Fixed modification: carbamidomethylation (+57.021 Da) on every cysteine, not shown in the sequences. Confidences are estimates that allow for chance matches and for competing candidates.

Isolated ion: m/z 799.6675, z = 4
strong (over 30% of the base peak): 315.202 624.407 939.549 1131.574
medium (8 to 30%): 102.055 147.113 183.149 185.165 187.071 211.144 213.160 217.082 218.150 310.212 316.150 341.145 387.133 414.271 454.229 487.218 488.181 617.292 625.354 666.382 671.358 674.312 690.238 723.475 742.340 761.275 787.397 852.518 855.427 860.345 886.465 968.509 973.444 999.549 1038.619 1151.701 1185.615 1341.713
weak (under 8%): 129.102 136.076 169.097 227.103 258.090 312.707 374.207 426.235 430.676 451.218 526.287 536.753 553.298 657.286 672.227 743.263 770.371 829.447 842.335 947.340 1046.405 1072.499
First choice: VLPENIYGIGEPCETSDAVLVSEVPLVPAK, probability 99%
Monoisotopic mass: 3194.6421 Da; Matched intensity: 68%; Bonds covered: 18 of 29; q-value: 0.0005; Source protein: Titin (TTN, Q8WZ42); Position in protein: 30538-30567; Taxon: Homo sapiens; Measured neutral mass: 3194.641 Da; Stretches of unproven order: V1-L2, E4-N5, G10-E11, P12-V19, P25-L26
Fragment matches:
147.113 → y1
218.150 → y2
315.202 → y3
414.271 → y4
624.407 → y6
312.707 → y6 2+
723.475 → y7
852.518 → y8
939.549 → y9
1038.619 → y10
1151.701 → y11
213.160 → b2
310.212 → b3
553.298 → b5
666.382 → b6
829.447 → b7
886.465 → b8
999.549 → b9
1185.615 → b11
129.102 → y1-H2O
185.165 → a2
169.097 → internal-PA
183.149 → internal-LP-CO
187.071 → internal-GE
211.144 → internal-LP
217.082 → internal-SE
227.103 → internal-PE
258.090 → internal-PC
316.150 → internal-VSE
341.145 → internal-PEN
387.133 → internal-EPC
454.229 → internal-LPEN
488.181 → internal-PCET
617.292 → internal-PENIY
674.312 → internal-PENIYG
690.238 → internal-PCETSD
102.055 → immonium E
136.076 → immonium Y

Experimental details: Species of origin: Homo sapiens. Experimental condition: material: right atrium biopsy; clinical group: mitral valve regurgitation; fraction: 7. Cleavage enzyme: trypsin. For these measurements the instrument was Q Exactive and fragmentation was done by HCD.